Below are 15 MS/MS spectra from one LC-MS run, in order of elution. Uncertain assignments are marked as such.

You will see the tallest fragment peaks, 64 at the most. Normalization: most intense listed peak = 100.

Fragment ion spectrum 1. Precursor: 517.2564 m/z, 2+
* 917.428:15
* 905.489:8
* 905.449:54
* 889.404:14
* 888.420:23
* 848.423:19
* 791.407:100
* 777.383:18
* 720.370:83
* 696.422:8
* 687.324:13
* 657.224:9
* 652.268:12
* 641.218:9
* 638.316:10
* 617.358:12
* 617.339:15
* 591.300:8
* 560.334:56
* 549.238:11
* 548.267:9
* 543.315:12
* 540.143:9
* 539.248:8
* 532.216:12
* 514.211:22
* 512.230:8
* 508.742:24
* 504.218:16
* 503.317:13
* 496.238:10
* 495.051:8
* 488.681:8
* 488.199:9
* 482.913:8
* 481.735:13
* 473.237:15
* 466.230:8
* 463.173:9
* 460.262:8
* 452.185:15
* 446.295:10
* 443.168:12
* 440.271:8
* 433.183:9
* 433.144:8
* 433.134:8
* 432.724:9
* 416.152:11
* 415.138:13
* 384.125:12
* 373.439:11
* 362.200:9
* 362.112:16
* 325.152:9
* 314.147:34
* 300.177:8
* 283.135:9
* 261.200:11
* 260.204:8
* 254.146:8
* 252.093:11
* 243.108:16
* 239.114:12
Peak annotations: 446.295 is y(4), 560.334 is y(5), 720.370 is y(6), 791.407 is y(7), 905.449 is y(8), 243.108 is b(2), 314.147 is b(3), 543.315 is y(5)-17, 888.420 is y(8)-17, 508.742 is p-17^2, 362.112 is C[+57.0215]NS internal
Candidates:
1. [+57.0215]-ANAC[+57.0215]NSVIK (75%)
2. something else (25%)

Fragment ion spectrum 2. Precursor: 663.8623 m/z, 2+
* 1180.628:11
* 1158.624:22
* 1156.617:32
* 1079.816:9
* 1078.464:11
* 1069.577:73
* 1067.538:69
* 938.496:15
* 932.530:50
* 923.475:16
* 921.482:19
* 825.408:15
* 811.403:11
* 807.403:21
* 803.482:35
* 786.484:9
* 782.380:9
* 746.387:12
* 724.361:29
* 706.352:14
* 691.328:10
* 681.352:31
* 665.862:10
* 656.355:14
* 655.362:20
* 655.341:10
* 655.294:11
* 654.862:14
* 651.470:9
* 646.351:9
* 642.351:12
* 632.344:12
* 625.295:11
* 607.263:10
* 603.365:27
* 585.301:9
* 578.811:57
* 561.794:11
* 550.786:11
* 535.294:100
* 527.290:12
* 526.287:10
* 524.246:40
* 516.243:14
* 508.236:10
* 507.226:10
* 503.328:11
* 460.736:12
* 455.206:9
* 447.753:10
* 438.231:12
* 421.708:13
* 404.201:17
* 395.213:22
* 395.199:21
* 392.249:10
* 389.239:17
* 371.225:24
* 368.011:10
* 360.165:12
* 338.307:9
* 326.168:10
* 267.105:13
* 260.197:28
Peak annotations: 260.197 is y(2), 389.239 is y(3), 603.365 is y(5), 803.482 is y(7), 932.530 is y(8), 1069.577 is y(9), 535.294 is y(9)^2, 1156.617 is y(10), 578.811 is y(10)^2, 395.199 is b(3), 524.246 is b(4), 625.295 is b(5), 724.361 is b(6), 825.408 is b(7), 938.496 is b(8), 1067.538 is b(9), 1180.628 is b(10), 371.225 is y(3)-18, 526.287 is y(9)-18^2, 706.352 is b(6)-18, 807.403 is b(7)-18, 404.201 is b(7)-18^2, 654.862 is p-18^2, 655.362 is p-17^2
Candidates:
1. [+57.0215]-LSHETVTIELK (80%)
2. something else (20%)

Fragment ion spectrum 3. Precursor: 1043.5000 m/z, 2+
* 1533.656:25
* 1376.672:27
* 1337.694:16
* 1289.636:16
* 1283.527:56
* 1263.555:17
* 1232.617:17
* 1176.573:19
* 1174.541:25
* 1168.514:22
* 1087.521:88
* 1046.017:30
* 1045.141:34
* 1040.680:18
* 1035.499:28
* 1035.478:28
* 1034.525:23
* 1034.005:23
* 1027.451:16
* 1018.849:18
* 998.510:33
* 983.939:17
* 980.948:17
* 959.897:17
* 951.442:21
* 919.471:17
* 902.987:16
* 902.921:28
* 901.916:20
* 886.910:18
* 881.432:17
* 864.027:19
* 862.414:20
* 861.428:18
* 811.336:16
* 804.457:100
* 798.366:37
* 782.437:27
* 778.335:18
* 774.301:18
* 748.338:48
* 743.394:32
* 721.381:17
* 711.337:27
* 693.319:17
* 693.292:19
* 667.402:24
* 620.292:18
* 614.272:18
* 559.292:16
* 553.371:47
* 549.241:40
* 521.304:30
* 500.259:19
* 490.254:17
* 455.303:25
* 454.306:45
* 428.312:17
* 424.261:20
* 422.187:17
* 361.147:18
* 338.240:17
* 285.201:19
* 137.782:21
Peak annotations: 549.241 is y(4), 620.292 is y(5), 748.338 is y(6), 861.428 is y(7), 1087.521 is y(9), 1174.541 is y(10), 1533.656 is y(13), 901.916 is y(16)^2, 951.442 is y(17)^2, 454.306 is b(5), 553.371 is b(6)
Candidates:
1. ALVGLVN[+0.9840]DESPEIQAQC[+57.0215]NK (90%)
2. ALVGLVNDESPEIQAQC[+57.0215]NK with an M+1 precursor (5%)
Modifications: deamidation on N7 and carbamidomethylation on C17; Share of listed intensity explained: 24%; Backbone bonds with an ion: 10 of 18; From protein: TELO2-interacting protein 1 homolog (TTI1, O43156)

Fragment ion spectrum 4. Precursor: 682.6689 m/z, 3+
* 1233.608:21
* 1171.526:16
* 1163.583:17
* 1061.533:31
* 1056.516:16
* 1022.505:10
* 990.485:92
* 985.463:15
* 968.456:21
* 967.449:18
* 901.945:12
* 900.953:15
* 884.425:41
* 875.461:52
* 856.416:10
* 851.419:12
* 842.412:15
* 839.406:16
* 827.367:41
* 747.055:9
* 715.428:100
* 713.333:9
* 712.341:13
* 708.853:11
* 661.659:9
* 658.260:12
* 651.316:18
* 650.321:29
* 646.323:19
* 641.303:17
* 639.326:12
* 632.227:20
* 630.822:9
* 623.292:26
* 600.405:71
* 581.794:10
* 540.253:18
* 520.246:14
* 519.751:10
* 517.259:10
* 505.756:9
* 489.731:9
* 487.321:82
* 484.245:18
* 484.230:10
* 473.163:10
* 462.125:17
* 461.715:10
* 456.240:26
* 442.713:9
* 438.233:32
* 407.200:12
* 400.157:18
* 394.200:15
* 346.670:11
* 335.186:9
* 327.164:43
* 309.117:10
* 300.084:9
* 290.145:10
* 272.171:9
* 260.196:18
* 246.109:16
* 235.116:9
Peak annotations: 260.196 is y(2), 487.321 is y(5), 600.405 is y(6), 715.428 is y(7), 875.461 is y(8), 438.233 is y(8)^2, 990.485 is y(9), 1061.533 is y(10), 581.794 is y(11)^2, 1233.608 is y(12), 851.419 is y(16)^2, 900.953 is y(17)^2, 246.109 is b(2), 290.145 is b(5)^2, 650.321 is b(6), 407.200 is b(7)^2, 884.425 is b(8), 442.713 is b(8)^2, 985.463 is b(9), 1056.516 is b(10), 1171.526 is b(11), 842.412 is y(16)-18^2, 327.164 is b(3)-18, 967.449 is b(9)-18, 484.230 is b(9)-18^2, 519.751 is b(10)-18^2, 235.116 is PH internal, 462.125 is ADC[+57.0215]D internal, 540.253 is PHAYA internal, 641.303 is PHAYAT internal, 968.456 is b(9)-18 13C
Candidates:
1. [+57.0215]-STVPHAYATADC[+57.0215]DLGAVLK (40%)
2. something else (60%)

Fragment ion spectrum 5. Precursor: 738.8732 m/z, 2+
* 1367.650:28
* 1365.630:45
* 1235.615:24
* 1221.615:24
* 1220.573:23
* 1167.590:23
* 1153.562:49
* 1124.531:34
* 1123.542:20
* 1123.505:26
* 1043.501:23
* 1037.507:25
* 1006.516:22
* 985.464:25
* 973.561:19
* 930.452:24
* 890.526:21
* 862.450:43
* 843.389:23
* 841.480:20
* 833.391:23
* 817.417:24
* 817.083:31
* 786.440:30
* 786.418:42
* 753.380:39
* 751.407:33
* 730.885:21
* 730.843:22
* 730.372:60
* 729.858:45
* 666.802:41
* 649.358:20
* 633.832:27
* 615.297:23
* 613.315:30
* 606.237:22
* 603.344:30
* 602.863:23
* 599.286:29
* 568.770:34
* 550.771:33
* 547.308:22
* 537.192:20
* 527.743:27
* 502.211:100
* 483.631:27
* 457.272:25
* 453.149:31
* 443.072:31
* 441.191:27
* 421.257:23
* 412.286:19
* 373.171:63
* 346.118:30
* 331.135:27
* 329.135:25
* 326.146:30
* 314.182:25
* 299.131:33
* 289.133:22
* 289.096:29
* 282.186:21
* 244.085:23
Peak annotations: 547.308 is y(5), 862.450 is y(8), 373.171 is b(3), 502.211 is b(4), 615.297 is b(5)
Candidates:
1. [+57.0215]-ISDEILSDTIGEK (40%)
2. something else (60%)

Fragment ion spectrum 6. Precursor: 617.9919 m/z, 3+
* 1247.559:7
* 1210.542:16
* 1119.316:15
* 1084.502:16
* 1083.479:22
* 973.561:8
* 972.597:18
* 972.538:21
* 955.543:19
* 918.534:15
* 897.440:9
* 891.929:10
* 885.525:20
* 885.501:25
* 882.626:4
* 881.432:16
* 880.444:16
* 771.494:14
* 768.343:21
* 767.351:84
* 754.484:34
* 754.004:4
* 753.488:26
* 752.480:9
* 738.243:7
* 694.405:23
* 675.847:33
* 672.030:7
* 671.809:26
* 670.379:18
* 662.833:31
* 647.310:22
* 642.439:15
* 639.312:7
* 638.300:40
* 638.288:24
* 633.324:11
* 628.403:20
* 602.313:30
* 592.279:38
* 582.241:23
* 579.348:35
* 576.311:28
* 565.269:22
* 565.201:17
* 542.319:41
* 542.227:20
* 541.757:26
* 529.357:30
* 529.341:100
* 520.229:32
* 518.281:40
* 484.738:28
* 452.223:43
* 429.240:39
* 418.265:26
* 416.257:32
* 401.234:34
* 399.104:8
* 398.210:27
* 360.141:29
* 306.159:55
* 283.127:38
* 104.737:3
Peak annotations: 416.257 is y(3), 529.341 is y(4), 642.439 is y(5), 885.525 is y(7), 972.538 is y(8), 452.223 is b(4), 638.300 is b(5), 767.351 is b(6), 880.444 is b(7), 541.757 is b(9)^2, 1210.542 is b(10)
Candidates:
1. [+57.0215]-SVHAWEISDQLLQIR (55%)
2. SVH[+57.0215]AWEISDQLLQIR (15%)
3. something else (30%)
Too few site-determining ions to place the modification firmly.

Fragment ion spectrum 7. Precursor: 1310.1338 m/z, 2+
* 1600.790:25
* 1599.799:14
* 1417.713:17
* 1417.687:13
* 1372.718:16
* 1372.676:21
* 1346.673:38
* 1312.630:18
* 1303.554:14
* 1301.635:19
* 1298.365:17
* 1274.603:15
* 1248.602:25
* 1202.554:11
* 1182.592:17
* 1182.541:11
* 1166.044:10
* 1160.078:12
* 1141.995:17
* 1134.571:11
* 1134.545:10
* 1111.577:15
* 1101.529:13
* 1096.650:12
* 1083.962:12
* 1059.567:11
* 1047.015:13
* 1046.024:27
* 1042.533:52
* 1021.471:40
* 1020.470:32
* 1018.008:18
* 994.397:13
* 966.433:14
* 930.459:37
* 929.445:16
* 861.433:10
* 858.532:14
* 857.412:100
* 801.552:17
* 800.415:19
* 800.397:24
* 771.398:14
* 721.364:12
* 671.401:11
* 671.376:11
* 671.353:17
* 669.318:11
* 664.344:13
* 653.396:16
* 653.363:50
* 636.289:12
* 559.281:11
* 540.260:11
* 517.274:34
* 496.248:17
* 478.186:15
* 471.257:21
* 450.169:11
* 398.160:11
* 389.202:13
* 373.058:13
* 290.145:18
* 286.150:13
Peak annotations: 290.145 is y(2), 517.274 is y(4), 800.397 is y(7), 857.412 is y(8), 1020.470 is y(9), 1346.673 is y(12), 1417.713 is y(13), 471.257 is b(4), 671.376 is b(6), 800.415 is b(7), 929.445 is b(8), 1042.533 is b(9), 1202.554 is b(10), 1372.676 is b(12), 1599.799 is b(14), 966.433 is y(17)-17^2, 1166.044 is y(21)-17^2, 653.363 is b(6)-18, 1301.635 is p-17^2, 1021.471 is y(9) 13C, 1600.790 is b(14) 13C
Candidates:
1. [+57.0215]-ITAQSIEELC[+57.0215]AVNLYGPDAQVDR (75%)
2. something else (25%)

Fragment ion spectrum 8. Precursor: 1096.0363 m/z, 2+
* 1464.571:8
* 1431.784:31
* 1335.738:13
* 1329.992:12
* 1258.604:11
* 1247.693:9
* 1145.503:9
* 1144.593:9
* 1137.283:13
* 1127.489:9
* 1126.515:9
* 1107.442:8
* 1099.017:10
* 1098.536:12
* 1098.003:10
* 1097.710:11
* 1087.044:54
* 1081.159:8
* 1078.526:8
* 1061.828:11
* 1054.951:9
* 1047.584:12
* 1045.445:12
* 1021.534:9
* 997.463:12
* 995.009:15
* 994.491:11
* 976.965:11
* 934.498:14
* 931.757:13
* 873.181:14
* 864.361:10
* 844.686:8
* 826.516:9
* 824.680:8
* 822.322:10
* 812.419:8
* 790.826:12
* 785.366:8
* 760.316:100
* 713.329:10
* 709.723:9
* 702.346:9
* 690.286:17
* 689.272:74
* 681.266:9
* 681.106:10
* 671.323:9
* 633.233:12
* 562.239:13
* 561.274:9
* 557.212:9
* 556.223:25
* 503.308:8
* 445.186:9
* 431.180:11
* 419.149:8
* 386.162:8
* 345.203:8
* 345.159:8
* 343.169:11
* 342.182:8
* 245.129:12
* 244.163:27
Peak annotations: 244.163 is y(2), 934.498 is y(8), 1047.584 is y(9), 1247.693 is y(11), 1431.784 is y(13), 689.272 is b(5), 760.316 is b(6), 1045.445 is b(9), 1126.515 is b(10)-18, 1087.044 is p-18^2, 556.223 is PEEEA internal
Candidates:
1. [+57.0215]-FPEEEAPSTVLSQNLFTPK (30%)
2. something else (70%)

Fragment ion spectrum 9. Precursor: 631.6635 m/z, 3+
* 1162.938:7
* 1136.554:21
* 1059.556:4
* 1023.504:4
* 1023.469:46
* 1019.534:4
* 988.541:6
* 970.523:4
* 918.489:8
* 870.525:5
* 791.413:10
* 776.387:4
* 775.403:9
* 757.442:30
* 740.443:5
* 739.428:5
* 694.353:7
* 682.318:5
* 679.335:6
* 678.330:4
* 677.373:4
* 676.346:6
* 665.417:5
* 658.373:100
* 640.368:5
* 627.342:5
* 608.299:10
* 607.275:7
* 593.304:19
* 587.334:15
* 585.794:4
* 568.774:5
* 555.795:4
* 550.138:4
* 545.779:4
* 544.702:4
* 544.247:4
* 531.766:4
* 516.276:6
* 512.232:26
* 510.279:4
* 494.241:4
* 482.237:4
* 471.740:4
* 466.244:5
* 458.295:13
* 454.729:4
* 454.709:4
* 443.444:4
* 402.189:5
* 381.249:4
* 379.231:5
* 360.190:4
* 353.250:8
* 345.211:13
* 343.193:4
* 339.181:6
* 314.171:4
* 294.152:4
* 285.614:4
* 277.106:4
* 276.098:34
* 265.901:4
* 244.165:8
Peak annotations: 244.165 is y(2), 345.211 is y(3), 458.295 is y(4), 587.334 is y(5), 658.373 is y(6), 757.442 is y(7), 379.231 is y(7)^2, 870.525 is y(8), 918.489 is y(16)^2, 494.241 is b(4), 593.304 is b(5), 694.353 is b(6), 454.729 is b(8)^2, 1023.469 is b(9), 512.232 is b(9)^2, 1136.554 is b(10), 568.774 is b(10)^2, 640.368 is y(6)-18, 739.428 is y(7)-18, 676.346 is b(6)-18, 775.403 is b(7)-18, 314.171 is AEI internal
Candidates:
1. GLEH[+57.0215]VTVDDLVAEITPK (30%)
2. [+57.0215]-GLEHVTVDDLVAEITPK (30%)
3. GLE[+57.0215]HVTVDDLVAEITPK (5%)
4. something else (35%)
Too few site-determining ions to place the modification firmly.

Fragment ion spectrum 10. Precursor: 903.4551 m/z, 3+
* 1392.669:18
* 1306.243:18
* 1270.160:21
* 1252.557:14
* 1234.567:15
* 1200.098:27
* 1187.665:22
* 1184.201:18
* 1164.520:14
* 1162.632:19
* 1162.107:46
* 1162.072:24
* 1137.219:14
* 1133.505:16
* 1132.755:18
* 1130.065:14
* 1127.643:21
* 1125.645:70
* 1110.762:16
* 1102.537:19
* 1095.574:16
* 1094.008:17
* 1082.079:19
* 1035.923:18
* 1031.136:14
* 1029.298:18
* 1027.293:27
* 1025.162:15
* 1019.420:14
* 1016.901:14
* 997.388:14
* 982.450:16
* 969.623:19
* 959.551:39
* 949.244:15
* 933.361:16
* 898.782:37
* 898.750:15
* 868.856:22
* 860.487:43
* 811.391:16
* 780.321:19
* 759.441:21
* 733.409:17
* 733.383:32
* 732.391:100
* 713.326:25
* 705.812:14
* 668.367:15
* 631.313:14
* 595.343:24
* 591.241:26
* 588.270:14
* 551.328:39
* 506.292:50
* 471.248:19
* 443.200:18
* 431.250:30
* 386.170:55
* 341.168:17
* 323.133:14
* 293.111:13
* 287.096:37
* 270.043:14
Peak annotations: 506.292 is y(4), 732.391 is y(6), 860.487 is y(7), 959.551 is y(8), 1187.665 is y(10), 1162.107 is y(18)^2, 287.096 is b(3), 386.170 is b(4), 1019.420 is b(8), 1200.098 is b(20)^2
Candidates:
1. GDNVYEFH[+57.0215]LEFLDLVKPEPVYK (30%)
2. GDNVYE[+57.0215]FHLEFLDLVKPEPVYK (5%)
3. something else (65%)
Too few site-determining ions to place the modification firmly.

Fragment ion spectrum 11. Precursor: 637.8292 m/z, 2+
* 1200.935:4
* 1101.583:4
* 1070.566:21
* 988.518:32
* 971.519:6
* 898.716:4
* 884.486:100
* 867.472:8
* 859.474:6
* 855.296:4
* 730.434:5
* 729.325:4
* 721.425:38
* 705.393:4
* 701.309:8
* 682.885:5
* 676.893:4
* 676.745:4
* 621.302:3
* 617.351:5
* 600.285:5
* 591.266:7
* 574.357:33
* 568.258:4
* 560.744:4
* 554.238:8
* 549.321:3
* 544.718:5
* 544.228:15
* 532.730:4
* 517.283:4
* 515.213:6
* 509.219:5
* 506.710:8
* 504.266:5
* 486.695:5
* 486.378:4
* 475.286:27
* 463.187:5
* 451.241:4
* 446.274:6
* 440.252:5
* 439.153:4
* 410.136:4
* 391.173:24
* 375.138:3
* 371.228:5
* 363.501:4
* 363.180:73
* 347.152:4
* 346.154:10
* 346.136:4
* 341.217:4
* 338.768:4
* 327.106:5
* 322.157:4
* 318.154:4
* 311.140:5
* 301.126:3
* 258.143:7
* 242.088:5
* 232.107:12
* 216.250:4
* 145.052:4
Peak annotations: 475.286 is y(4), 574.357 is y(5), 721.425 is y(6), 884.486 is y(7), 1070.566 is y(8), 391.173 is b(2), 554.238 is b(3), 701.309 is b(4), 371.228 is y(3)-17, 867.472 is y(7)-17, 363.180 is a(2), 311.140 is YF internal
Candidates:
1. [+57.0215]-FWYFVSQLK (85%)
2. something else (15%)
Modifications: carbamidomethylation on the N-terminus; Share of listed intensity explained: 55%; Backbone bonds with an ion: 5 of 8; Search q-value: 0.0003; From protein: Large ribosomal subunit protein eL20 (RPL18A, Q02543)

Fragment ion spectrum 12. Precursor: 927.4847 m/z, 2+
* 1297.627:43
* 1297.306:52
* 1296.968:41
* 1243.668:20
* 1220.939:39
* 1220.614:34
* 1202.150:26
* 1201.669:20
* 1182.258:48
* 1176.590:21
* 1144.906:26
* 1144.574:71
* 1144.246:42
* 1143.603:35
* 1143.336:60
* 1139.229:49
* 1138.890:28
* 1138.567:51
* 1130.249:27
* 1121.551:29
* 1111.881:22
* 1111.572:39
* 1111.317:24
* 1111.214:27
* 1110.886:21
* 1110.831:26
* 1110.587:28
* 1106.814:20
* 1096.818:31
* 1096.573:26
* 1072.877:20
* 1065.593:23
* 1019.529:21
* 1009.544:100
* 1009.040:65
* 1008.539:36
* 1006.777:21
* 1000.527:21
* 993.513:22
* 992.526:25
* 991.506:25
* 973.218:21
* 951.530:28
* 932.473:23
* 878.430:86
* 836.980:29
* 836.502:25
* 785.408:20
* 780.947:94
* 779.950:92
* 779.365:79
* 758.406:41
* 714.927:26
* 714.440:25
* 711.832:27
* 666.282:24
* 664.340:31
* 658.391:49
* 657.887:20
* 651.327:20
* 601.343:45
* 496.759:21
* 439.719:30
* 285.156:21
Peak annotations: -
Candidates: no reliable match

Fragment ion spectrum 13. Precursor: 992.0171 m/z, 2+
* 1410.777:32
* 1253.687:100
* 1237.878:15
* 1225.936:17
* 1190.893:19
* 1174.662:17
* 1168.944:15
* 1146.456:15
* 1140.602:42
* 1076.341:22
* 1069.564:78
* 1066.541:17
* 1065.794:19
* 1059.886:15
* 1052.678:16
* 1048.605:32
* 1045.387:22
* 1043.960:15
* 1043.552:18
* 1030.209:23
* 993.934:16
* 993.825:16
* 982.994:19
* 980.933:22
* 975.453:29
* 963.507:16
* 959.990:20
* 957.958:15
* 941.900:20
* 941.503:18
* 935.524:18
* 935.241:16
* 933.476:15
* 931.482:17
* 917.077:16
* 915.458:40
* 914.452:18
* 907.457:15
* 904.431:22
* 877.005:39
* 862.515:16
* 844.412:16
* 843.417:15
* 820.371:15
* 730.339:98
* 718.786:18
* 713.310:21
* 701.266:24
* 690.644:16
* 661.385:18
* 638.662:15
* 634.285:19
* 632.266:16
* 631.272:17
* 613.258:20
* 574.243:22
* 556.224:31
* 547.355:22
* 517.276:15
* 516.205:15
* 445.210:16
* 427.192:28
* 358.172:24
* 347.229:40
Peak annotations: 347.229 is y(3), 547.355 is y(5), 661.385 is y(6), 1069.564 is y(9), 1140.602 is y(10), 1253.687 is y(11), 358.172 is b(4), 445.210 is b(5), 574.243 is b(6), 631.272 is b(7), 730.339 is b(8), 843.417 is b(9), 914.452 is b(10), 427.192 is b(5)-18, 613.258 is b(7)-18, 982.994 is p-18^2
Candidates:
1. [+57.0215]-AGATSEGVLANFFNSLLSK (70%)
2. something else (30%)

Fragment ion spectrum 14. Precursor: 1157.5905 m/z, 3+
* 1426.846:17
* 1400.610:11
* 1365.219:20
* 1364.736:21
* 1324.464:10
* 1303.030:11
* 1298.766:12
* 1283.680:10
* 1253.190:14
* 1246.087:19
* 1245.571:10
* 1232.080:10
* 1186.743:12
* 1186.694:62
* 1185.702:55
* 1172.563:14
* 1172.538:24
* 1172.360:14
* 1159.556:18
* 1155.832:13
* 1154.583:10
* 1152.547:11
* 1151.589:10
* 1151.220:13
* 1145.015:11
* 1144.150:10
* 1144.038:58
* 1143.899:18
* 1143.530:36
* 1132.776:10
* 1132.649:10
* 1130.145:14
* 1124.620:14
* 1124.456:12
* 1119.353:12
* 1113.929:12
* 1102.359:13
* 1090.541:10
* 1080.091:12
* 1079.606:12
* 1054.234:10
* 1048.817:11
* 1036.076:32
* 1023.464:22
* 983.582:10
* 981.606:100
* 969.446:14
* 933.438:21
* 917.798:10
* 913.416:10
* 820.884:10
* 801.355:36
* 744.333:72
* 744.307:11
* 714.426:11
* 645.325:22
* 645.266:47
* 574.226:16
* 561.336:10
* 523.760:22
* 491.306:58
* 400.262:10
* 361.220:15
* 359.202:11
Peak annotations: 361.220 is y(3), 561.336 is y(5), 981.606 is y(9), 491.306 is y(9)^2, 1185.702 is y(11), 1298.766 is y(12), 1426.846 is y(13), 1036.076 is y(19)^2, 1079.606 is y(20)^2, 574.226 is b(5), 645.266 is b(6), 744.333 is b(7), 801.355 is b(8), 969.446 is b(10), 1400.610 is b(14), 1151.589 is p-18^3, 645.325 is PGIDYV internal
Candidates:
1. [+57.0215]-LC[+57.0215]ADGAVGPATNESPGIDYVQIGFPPLLSIVSR (40%)
2. something else (60%)

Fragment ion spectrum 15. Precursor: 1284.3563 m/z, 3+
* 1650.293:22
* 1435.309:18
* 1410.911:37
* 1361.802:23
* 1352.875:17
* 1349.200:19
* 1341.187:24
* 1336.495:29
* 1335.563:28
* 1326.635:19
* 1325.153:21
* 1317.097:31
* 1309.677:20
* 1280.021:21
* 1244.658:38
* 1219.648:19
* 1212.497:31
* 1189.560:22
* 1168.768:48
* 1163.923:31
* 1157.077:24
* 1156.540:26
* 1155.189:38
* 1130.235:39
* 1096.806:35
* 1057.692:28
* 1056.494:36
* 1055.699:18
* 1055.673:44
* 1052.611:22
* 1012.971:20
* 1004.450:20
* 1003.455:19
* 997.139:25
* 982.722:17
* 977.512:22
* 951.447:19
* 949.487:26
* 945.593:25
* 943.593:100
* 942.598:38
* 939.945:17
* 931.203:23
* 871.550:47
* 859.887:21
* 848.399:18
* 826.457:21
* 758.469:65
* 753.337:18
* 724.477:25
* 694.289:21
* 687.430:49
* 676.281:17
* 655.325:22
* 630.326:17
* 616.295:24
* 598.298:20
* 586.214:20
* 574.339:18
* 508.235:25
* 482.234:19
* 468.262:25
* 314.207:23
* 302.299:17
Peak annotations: 574.339 is y(6), 687.430 is y(7), 758.469 is y(8), 871.550 is y(9), 942.598 is y(10), 1055.673 is y(11), 1168.768 is y(12), 1352.875 is y(14), 616.295 is b(5), 939.945 is b(16)^2, 598.298 is b(5)-18, 848.399 is b(7)-18, 655.325 is b(11)-18^2, 1012.971 is b(17)-17^2, 1056.494 is b(18)-17^2, 1156.540 is b(20)-17^2, 314.207 is LSL internal
Candidates:
1. [+57.0215]-EVAKMYSSFQVMYTVGYSLSLGALLLALAILGGLSK (30%)
2. something else (70%)

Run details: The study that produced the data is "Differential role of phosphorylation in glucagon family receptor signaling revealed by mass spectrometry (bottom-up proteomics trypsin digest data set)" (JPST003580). Sample origin: Homo sapiens. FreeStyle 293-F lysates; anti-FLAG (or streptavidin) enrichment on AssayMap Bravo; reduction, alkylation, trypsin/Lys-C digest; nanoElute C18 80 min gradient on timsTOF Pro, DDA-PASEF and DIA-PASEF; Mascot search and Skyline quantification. Sample details: strain: FreeStyle 293-F; material: cells; treatment: vehicle (DMSO); time: 10 min. The digest was prepared with trypsin.